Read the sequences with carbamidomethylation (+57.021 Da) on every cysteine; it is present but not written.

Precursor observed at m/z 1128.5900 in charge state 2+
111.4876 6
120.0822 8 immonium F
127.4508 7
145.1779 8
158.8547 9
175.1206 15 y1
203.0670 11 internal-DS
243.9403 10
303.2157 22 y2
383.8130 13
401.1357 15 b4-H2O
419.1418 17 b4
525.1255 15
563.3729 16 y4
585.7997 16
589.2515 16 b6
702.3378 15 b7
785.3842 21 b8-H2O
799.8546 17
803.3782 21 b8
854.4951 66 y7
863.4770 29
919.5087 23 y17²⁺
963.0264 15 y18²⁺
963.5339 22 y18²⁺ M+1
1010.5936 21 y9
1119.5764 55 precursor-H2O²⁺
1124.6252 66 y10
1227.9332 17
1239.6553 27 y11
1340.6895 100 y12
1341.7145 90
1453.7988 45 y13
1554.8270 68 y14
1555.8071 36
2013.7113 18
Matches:
1) SEDSLGLTITDNGVGYAFIKR (0.99)
Modifications: none; Chemical formula: C99H158N26O34; Mass error: +9.8 ppm; Bonds covered: 13 of 20; From protein: PDZ domain-containing protein GIPC2 (GIPC2, Q8TF65); Neutral mass: 2255.165 Da; Order taken from the database: S1-D3, L5-G6, G13-V14, G15-A17, F18-I19

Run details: Taxonomy: Homo sapiens. The protease used was trypsin. The technique used to fragment the peptides was HCD.